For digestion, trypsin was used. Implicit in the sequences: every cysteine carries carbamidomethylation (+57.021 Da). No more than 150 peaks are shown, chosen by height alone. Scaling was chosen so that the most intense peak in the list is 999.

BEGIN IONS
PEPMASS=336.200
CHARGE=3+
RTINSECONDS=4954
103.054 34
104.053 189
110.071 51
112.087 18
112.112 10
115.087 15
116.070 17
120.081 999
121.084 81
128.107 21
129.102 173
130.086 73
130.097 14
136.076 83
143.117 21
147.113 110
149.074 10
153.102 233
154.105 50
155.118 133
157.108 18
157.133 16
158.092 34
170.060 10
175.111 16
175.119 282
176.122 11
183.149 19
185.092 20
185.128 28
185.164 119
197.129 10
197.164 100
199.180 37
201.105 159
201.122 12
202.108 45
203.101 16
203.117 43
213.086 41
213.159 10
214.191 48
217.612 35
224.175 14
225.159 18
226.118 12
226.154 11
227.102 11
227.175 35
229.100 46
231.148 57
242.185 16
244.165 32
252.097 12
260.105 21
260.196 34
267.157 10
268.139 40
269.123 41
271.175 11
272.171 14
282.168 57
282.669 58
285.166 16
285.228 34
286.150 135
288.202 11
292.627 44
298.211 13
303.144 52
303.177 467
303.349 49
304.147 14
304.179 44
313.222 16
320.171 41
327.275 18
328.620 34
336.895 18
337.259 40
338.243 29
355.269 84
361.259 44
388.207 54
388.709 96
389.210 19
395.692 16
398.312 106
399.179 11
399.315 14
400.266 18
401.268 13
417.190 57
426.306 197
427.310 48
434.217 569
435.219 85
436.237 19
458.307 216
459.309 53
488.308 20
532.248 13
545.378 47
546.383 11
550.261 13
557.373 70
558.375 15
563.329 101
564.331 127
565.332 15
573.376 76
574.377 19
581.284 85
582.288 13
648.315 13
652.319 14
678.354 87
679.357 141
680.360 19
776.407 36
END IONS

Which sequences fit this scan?
KILAFMQR (very high, 99%)

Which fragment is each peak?
175.119 = y1 | 303.177 = y2 | 434.217 = y3 | 217.612 = y3^2+ | 581.284 = y4 | 652.319 = y5 | 242.185 = b2 | 355.269 = b3 | 426.306 = b4 | 573.376 = b5 | 157.108 = y1-H2O | 158.092 = y1-NH3 | 285.166 = y2-H2O | 286.150 = y2-NH3 | 417.190 = y3-NH3 | 224.175 = b2-H2O | 225.159 = b2-NH3 | 338.243 = b3-NH3 | 214.191 = a2 | 327.275 = a3 | 398.312 = a4 | 545.378 = a5 | 157.133 = int LA-CO | 185.128 = int LA | 199.180 = int IL-CO | 227.175 = int IL | 260.105 = int MQ | 298.211 = int ILA | 104.053 = M immonium | 112.087 = R-NH3 immonium | 120.081 = F immonium | 121.084 = F immonium isotope | 176.122 = y1 isotope | 304.179 = y2 isotope | 399.315 = a4 isotope | 427.310 = b4 isotope | 435.219 = y3 isotope | 546.383 = a5 isotope | 574.377 = b5 isotope | 582.288 = y4 isotope

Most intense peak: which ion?
What appears at m/z 120.081 is F immonium, namely the immonium ion of phenylalanine.

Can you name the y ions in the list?
y1, y2, y3, y4 and y5.